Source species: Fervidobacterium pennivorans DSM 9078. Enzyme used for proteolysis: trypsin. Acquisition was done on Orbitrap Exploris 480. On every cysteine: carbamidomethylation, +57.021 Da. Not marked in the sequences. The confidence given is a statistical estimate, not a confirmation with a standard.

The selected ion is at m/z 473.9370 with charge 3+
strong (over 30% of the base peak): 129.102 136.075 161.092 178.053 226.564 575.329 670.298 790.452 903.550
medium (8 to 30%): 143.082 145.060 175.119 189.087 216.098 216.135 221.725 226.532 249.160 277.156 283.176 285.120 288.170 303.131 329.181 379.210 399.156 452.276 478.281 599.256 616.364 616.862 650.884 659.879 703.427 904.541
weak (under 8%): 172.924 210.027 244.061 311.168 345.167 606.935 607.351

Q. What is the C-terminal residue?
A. Arginine, i.e. R.

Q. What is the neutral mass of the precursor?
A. The value is 1418.789 Da, the product of (m/z − 1.00728) and 3.

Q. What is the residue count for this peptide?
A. It has 14 residues.

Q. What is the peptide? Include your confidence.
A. {"TSGGTILSKPVGFR": "99%"}

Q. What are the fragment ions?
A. 145.060 = internal-SG, 161.092 = a(2)+, 175.119 = y(1)+, 189.087 = b(2)+, 216.098 = internal-GGT, 216.135 = internal-SK, 285.120 = b(4)-H2O+, 288.170 = y(5)++, 303.131 = b(4)+, 329.181 = internal-GGTI, 379.210 = y(3)+, 452.276 = y(8)++, 478.281 = y(4)+, 575.329 = y(5)+, 616.364 = y(12)++, 659.879 = y(13)++, 703.427 = y(6)+, 790.452 = y(7)+, 903.550 = y(8)+

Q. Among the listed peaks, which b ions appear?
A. b2 and b4.

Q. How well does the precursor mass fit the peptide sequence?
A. Against the calculated m/z of 473.9367, the error is +0.7 ppm.

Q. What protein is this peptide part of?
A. Glycoside hydrolase family 13 (Ferpe_1722, H9UE35), residues 334 to 347.

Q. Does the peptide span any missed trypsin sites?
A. No, none.